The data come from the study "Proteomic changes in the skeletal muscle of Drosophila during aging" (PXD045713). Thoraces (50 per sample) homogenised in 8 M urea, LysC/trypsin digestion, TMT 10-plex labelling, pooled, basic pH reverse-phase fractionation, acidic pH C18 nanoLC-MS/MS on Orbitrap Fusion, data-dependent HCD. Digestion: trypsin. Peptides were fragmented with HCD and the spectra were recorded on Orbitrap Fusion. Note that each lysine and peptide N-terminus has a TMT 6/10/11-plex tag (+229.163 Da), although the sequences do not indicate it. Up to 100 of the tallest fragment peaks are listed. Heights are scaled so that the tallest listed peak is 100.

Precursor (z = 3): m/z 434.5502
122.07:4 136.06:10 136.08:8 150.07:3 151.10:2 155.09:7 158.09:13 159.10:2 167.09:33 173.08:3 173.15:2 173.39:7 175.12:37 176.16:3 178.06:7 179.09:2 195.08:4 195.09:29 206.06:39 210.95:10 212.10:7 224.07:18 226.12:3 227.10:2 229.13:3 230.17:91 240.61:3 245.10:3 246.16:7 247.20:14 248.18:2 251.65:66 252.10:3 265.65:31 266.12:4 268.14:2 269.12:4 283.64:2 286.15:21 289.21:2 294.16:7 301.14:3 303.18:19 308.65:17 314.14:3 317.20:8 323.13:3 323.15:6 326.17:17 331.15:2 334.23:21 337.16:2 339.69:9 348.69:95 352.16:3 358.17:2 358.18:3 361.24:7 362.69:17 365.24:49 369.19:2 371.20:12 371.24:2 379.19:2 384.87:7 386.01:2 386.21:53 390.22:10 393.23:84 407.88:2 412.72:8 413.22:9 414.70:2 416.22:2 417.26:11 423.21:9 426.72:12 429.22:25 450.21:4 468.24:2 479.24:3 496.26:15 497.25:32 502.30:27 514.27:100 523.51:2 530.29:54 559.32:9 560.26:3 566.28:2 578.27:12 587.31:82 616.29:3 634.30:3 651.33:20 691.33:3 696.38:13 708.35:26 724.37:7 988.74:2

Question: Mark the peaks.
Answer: y1 +R at 175.12, y2 +Q at 303.18, y3 +M(ox) at 450.21, y4 +Q at 578.27, y5^2+ +H at 358.17, b1 +Y at 393.23, b2 +H at 530.29, b2^2+ at 265.65, b3 +G at 587.31, b3^2+ at 294.16, b4 +H at 724.37, b4^2+ at 362.69, b5^2+ +Q at 426.72, y1-17 at 158.09, y2-17 at 286.15, y3-64 at 386.21, y4-64 at 514.27, y4-18 at 560.26, y5-64 at 651.33, y5-64^2+ at 326.17, y6-64 at 708.35, a1 at 365.24, a2 at 502.30, a3 at 559.32, a4 at 696.38, precursor-64^3+ at 413.22, int. GHQ at 323.15, imm(Y) at 136.08, whole tag at 230.17

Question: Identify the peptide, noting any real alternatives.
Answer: YHGHQM(ox)QR
Probability: 0.99
Alternatives: none close

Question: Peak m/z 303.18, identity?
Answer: m/z: 303.18 | Ion: y2 | Description: the last 2 residues (QR), charge 1+

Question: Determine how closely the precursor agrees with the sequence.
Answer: The expected m/z is 434.5505, making the error -0.8 ppm.

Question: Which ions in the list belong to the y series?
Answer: y1, y2, y3, y4 and y5.

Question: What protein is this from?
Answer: Nahoda protein (nahoda, Q9GP66), residues 712 to 719 (shared; other genes: 1).